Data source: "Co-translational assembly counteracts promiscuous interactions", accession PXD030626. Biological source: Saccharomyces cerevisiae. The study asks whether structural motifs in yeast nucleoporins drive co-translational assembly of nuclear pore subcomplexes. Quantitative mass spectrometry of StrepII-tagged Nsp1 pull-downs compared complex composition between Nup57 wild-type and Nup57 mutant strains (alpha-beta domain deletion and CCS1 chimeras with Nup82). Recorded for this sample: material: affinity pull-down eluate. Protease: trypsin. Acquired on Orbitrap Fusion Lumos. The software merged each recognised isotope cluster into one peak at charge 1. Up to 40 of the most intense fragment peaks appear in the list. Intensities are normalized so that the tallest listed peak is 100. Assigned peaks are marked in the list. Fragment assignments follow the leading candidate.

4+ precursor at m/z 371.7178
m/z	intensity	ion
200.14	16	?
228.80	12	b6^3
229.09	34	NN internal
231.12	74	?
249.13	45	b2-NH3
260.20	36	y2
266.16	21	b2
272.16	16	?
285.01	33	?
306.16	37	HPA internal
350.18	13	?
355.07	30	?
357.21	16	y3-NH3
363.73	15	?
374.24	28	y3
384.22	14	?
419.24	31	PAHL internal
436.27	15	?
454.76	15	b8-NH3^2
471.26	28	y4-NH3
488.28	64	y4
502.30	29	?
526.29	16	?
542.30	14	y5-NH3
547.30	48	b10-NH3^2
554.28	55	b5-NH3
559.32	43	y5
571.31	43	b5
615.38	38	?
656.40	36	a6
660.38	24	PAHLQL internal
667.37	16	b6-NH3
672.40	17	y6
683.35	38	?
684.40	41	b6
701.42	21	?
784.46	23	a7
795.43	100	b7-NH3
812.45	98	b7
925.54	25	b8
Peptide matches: {"KHPAHLQLANNLK": "99%"}
Calculated mass: 1482.8419 Da | Precursor error: +0.1 ppm | Backbone bonds with an ion: 8 of 12 | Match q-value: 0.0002 | Protein: Methionine--tRNA ligase, cytoplasmic (MES1, P00958) | Position in protein: 12-24